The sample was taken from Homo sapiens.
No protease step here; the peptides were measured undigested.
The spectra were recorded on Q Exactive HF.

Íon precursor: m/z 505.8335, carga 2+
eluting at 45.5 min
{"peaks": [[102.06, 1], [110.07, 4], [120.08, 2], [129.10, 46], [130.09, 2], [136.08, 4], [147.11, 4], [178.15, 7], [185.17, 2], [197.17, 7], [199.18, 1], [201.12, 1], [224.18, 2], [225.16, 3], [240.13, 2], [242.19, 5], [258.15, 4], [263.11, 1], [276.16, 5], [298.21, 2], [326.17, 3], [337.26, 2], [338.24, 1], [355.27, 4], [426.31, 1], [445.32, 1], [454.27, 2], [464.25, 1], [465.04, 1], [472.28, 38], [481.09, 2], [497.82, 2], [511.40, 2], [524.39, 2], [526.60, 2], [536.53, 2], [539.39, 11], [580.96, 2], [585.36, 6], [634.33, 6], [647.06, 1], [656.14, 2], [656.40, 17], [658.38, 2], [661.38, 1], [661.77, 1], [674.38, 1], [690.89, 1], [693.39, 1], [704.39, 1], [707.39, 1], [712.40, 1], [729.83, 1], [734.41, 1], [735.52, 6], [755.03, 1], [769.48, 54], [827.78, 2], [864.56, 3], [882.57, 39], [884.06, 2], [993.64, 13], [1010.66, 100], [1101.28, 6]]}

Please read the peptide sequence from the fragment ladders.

Precursor: m/z 505.8335; charge: 2+; neutral mass: 1009.652 Da.

With water plus a proton (19.018) as the starting point, the y ladder from the C-terminus reads:
y1 147.11: +128.09 = K
y2 276.16: +129.05 = E
y4 472.28: +196.12 = tentatively P + V, order unknown
y5 585.36: +113.08 = L/I
y6 656.40: +71.04 = A
y7 769.48: +113.08 = L/I
y8 882.57: +113.09 = L/I
The whole peptide (MH+) lies 128.09 above the last y ion, matching K

The b series is read from the N-terminus and starts from a proton (1.007):
b2 242.19: +241.18 = tentatively K + L/I, order unknown
b3 355.27: +113.08 = L/I
b4 426.31: +71.04 = A
b5 539.39: +113.08 = L/I
b7 735.52: +196.13 = tentatively P + V, order unknown
b8 864.56: +129.04 = E
What remains between the final b ion and the whole peptide (MH+, less water)? 128.09 = K

Result: KLLAL<gap 196.13>EK, incomplete where a mass is shown. Mass does not tell L from I, so L stands for either.

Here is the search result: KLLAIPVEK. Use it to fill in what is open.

The gap of 196.13 is PV, calculated 196.121.
Whole peptide: calculated 1009.654 Da, measured 1009.652.

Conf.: 0.99
Identified fragments: y1 at 147.11, y2 at 276.16, y4 at 472.28, y5 at 585.36, y6 at 656.40, y7 at 769.48, y8 at 882.57, b2 at 242.19, b3 at 355.27, b4 at 426.31, b5 at 539.39, b7 at 735.52, b8 at 864.56, y1-H2O at 129.10, y1-NH3 at 130.09, y2-H2O at 258.15, y4-H2O at 454.27, b2-H2O at 224.18, b2-NH3 at 225.16, b3-H2O at 337.26, b3-NH3 at 338.24, a5 at 511.40, precursor at 1010.66, int. LLA at 298.21, int. PVE at 326.17, imm. E at 102.06